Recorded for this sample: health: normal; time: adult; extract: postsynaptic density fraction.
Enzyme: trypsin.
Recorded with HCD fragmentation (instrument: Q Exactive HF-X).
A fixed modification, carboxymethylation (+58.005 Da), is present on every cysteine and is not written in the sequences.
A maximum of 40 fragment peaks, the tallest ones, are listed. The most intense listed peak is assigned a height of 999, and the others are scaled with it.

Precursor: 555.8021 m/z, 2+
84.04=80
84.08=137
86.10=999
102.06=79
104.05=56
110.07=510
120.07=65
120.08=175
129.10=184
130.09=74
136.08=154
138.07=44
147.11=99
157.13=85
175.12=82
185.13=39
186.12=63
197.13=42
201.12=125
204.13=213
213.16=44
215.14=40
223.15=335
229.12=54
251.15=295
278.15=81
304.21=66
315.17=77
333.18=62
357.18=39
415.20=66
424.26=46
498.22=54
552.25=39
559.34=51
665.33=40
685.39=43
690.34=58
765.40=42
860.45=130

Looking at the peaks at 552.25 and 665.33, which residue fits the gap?
It works out to 113.08, which fits leucine or isoleucine (L/I) (residue mass 113.08).

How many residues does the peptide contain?
The peptide has 9 residues.

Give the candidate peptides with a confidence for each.
  HLWDLLEGK - high

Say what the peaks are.
immonium E-H2O at 84.04; immonium K-NH3 at 84.08; immonium L/I at 86.10; immonium E at 102.06; immonium H at 110.07; y1-H2O at 129.10; y1-NH3 at 130.09; y1 at 147.11; y2-H2O at 186.12; int. DL-CO at 201.12; y2 at 204.13; a2 at 223.15; int. DL at 229.12; b2 at 251.15; y3-H2O at 315.17; y3 at 333.18; int. LWD at 415.20; b4 at 552.25; y5 at 559.34; b5 at 665.33; y7 at 860.45

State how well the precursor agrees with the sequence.
The calculated value is m/z 555.8007, and the resulting error is +2.4 ppm.

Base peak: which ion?
The m/z 86.10 peak is immonium L/I, meaning the immonium ion of leucine or isoleucine.